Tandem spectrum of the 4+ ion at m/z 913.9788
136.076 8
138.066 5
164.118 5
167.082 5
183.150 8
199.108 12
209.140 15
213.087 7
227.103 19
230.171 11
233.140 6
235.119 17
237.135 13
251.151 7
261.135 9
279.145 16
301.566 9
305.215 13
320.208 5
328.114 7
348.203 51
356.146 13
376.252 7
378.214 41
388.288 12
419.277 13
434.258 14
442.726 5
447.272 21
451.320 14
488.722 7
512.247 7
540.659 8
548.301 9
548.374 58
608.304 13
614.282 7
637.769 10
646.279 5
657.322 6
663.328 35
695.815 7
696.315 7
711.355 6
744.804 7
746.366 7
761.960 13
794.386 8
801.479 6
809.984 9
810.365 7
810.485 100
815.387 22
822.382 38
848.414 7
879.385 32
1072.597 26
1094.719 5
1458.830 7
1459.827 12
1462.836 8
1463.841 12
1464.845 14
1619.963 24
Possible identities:
1) [+304.2071]-ENDM[+15.9949]S[+79.9663]PSNNVVPIHVPPTTENK[+304.2071]PK[+304.2071] (confidence 0.90)
Mods: a TMTpro tag on the N-terminus, oxidation on M4, phosphorylation on S5, a TMTpro tag on K22 and a TMTpro tag on K24
Theoretical neutral mass: 3651.8789 Da
Precursor error: +2.0 ppm
Share of listed intensity explained: 45%
Bonds covered: 9 of 23
Taxon: Mus musculus
Precursor neutral mass: 3651.886 Da
Stretches of unproven order: S5-V15, P17-E20, N21-K22
Ions assigned:
136.076 8 ?
138.066 5 ?
164.118 5 ?
167.082 5 ?
183.150 8 ?
199.108 12 ?
209.140 15 ?
213.087 7 ?
227.103 19 ?
230.171 11 ?
233.140 6 ?
235.119 17 ?
237.135 13 ?
251.151 7 ?
261.135 9 ?
279.145 16 ?
301.566 9 ?
305.215 13 tag ion
320.208 5 ?
328.114 7 ?
348.203 51 internal PIH
356.146 13 ?
376.252 7 ?
378.214 41 ?
388.288 12 ?
419.277 13 ?
434.258 14 b1
442.726 5 ?
447.272 21 internal VPIH
451.320 14 y1
488.722 7 ?
512.247 7 internal PSNNV
540.659 8 y9^3
548.301 9 b2
548.374 58 y2
608.304 13 ?
614.282 7 ?
637.769 10 ?
646.279 5 ?
657.322 6 ?
663.328 35 b3
695.815 7 ?
696.315 7 ?
711.355 6 ?
744.804 7 ?
746.366 7 b4-CH4SO
761.960 13 y8^2
794.386 8 ?
801.479 6 y9-H2O^2
809.984 9 ?
810.365 7 b4
810.485 100 y9^2
815.387 22 ?
822.382 38 ?
848.414 7 ?
879.385 32 b5-H3PO4
1072.597 26 ?
1094.719 5 y4
1458.830 7 ?
1459.827 12 ?
1462.836 8 ?
1463.841 12 ?
1464.845 14 ?
1619.963 24 y9

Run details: The sample was prepared from Mus musculus. Sample details: material: brain. The protease used was trypsin. Fragment spectra were generated by HCD and measured on Q Exactive HF.